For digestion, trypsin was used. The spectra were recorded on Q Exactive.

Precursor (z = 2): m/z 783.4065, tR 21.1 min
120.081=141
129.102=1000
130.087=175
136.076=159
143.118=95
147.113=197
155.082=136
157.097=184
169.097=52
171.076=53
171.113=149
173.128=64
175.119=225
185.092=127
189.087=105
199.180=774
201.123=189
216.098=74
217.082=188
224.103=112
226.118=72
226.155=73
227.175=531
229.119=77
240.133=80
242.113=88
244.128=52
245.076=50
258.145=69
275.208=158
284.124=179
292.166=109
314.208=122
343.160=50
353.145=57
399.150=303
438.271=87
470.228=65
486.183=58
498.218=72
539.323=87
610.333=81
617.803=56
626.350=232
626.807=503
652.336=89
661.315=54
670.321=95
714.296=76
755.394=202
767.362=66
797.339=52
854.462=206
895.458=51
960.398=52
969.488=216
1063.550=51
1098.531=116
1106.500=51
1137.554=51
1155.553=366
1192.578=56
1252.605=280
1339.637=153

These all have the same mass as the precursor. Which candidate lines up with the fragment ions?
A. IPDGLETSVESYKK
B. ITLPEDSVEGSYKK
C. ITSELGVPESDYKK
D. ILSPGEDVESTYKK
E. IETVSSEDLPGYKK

Answer D: ILSPGEDVESTYKK.

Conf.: confident
Peak labels: y1 (147.113), y2 (275.208), y3 (438.271), y4 (539.323), y5 (626.350), y6 (755.394), y7 (854.462), y8 (969.488), y9 (1098.531), y10 (1155.553), y11 (1252.605), y11 2+ (626.807), y12 (1339.637), y12 2+ (670.321), b2 (227.175), b3 (314.208), y1-H2O (129.102), y1-NH3 (130.087), y11-H2O 2+ (617.803), y12-H2O 2+ (661.315), a2 (199.180), PG internal (155.082), SP-CO internal (157.097), ST-H2O internal (171.076), LS-CO internal (173.128), SP internal (185.092), ST internal (189.087), LS internal (201.123), ES internal (217.082), SPG-H2O internal (224.103), VE internal (229.119), SPG internal (242.113), ED internal (245.076), PGE internal (284.124), YK internal (292.166), PGED internal (399.150), PGEDV internal (498.218), immonium Y (136.076)